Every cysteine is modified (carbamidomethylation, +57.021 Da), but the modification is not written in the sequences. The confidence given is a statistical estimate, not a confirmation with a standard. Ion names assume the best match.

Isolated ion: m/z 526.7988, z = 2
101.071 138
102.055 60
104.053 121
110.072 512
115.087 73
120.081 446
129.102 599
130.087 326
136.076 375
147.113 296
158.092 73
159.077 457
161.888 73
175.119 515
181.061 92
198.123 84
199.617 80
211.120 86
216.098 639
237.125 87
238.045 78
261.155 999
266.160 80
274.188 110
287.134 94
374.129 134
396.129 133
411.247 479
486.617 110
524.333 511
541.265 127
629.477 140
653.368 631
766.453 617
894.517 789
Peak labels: 175.119 y1 +R | 274.188 y2 +V | 411.247 y3 +H | 524.333 y4 +I | 653.368 y5 +E | 766.453 y6 +L | 894.517 y8 +GA | 159.077 b2 +SA | 216.098 b3 +G | 287.134 b4 +A | 158.092 y1-NH3 | 102.055 imm. E | 110.072 imm. H
First choice: SAGALEIHVR
Match confidence: confident
Theoretical neutral mass: 1051.5774 Da
Mass error: +5.3 ppm
Intensity explained: 54%
Bonds covered: 8 of 9
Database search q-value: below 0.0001
Source protein: Amidophosphoribosyltransferase (purF, A0A0B7GYQ4)
Location: 348-357
Order taken from the database: S1-A2

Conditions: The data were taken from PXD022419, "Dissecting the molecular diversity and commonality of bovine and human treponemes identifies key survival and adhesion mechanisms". Sample conditions: material: cell pellet. Enzyme used for proteolysis: trypsin. Data acquired on Q Exactive.